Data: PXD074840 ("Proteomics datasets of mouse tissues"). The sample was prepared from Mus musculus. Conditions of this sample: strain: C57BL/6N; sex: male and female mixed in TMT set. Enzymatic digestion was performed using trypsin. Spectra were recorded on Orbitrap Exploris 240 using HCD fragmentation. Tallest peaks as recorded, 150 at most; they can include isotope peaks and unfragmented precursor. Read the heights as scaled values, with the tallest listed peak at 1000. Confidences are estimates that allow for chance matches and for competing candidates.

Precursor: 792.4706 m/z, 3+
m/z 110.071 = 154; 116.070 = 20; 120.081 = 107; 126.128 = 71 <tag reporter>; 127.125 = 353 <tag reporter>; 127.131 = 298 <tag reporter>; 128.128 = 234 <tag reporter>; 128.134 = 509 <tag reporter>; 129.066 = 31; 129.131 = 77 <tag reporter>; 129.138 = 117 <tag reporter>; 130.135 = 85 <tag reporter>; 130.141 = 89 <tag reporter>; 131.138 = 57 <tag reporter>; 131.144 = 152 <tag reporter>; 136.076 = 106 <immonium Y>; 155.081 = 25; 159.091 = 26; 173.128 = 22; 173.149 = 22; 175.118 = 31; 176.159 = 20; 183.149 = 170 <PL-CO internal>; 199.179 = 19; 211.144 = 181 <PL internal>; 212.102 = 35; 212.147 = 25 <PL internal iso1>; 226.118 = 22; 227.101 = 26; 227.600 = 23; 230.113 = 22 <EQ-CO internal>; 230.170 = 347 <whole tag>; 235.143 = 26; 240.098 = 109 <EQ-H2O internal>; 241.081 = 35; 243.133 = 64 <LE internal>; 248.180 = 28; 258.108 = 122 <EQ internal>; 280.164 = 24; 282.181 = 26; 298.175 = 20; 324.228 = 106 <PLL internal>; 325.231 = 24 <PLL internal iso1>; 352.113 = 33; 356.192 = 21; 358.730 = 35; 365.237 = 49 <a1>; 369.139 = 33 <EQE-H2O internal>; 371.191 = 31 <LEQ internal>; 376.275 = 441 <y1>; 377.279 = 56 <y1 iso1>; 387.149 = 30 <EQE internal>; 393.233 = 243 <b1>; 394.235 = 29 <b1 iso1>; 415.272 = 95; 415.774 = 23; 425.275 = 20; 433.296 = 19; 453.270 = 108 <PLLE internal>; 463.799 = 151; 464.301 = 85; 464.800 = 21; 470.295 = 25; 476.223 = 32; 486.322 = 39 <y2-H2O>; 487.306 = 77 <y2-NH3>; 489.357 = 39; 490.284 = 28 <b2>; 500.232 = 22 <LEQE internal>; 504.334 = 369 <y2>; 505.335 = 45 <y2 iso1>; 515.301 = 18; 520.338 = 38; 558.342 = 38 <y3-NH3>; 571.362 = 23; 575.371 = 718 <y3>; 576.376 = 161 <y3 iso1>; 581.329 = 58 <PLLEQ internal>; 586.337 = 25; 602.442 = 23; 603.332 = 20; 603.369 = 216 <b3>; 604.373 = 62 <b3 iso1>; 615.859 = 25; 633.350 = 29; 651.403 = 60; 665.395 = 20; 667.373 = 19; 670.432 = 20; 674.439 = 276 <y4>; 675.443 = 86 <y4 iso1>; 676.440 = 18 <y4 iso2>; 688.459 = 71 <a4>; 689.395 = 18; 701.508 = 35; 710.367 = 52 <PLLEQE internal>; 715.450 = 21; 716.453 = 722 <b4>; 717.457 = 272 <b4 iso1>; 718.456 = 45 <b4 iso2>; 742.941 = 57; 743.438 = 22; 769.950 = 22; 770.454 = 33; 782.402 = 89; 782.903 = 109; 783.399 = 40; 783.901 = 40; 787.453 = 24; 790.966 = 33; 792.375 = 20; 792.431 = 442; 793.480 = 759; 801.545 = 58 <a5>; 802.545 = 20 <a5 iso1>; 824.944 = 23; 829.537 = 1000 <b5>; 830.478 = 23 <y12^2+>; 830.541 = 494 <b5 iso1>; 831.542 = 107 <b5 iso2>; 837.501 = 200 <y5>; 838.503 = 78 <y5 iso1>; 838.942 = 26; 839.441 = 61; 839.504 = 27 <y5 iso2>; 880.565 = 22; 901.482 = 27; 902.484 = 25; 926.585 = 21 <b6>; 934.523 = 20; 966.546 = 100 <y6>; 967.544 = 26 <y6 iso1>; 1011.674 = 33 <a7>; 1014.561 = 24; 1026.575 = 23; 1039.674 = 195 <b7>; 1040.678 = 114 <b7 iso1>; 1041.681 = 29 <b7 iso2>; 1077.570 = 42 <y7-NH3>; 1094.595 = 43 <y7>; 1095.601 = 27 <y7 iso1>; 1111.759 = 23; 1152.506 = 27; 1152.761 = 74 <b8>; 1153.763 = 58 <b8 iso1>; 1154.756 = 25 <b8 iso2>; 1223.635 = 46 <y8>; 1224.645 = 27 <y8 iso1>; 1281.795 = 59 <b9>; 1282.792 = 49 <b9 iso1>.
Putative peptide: [TMT6plex]-YPLLLPLLEQEYVAQK[TMT6plex], confident, 99%
Mods: a TMT 6/10/11-plex tag on the N-terminus and a TMT 6/10/11-plex tag on K16 | Molecular formula: C108[13C]8H185N21[15N]2O29 | Theoretical neutral mass: 2374.3918 Da | Precursor error: -0.8 ppm | Intensity explained: 74% | Bonds covered: 15 of 15 | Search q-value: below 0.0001 | Protein: Short-chain dehydrogenase/reductase family 16C member 6 (Sdr16c6, Q05A13) | Location: 234-249 | Order not shown by the fragments: none